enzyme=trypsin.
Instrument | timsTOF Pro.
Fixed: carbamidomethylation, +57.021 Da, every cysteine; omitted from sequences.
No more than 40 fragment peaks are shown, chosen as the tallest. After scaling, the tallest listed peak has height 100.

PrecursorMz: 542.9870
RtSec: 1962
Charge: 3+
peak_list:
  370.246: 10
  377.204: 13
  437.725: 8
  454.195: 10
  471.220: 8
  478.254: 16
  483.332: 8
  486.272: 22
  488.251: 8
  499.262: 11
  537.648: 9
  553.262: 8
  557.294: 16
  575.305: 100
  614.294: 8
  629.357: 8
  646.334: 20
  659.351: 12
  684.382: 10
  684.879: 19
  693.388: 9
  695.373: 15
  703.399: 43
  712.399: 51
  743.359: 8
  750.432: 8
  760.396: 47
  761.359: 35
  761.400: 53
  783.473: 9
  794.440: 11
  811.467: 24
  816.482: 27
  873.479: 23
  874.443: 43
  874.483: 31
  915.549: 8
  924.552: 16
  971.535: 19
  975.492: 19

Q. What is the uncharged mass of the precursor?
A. The calculation (m/z − 1.00728) × 3 returns 1625.939 Da.

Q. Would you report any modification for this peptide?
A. No, there is none to report.

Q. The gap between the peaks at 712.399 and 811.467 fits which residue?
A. Observed difference: 99.068. Matching residue: valine (V). Residue mass: 99.068.

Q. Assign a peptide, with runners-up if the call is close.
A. KLQLNDVIKPTTEK
How sure: 99%
Alternative assignments: none found

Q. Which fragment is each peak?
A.
| m/z | ion |
|---|---|
| 575.305 | y5 |
| 712.399 | b6 |
| 703.399 | y6 |
| 816.482 | y7 |
| 811.467 | b7 |
| 684.879 | y12-NH3++ |
| 557.294 | y5-H2O |
| 478.254 | y4 |
| 924.552 | b8 |
| 695.373 | b6-NH3 |
| 377.204 | y3 |
| 794.440 | b7-NH3 |
| 684.382 | y12-H2O++ |
| 370.246 | b3 |
| 693.388 | y12++ |
| 783.473 | a7 |
| 915.549 | y8 |
| 629.357 | y11++ |
| 471.220 | int QLND |
| 483.332 | b4 |

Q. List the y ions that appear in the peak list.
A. y3, y4, y5, y6, y7, y8, y11 and y12.

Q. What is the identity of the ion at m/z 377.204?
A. The peak at m/z 377.204 is the ion y3, which here means the last 3 residues (TEK), charge 1+.

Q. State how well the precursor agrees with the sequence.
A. Expected m/z 542.9857; deviation +2.4 ppm.

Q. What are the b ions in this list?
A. b3, b4, b6, b7 and b8.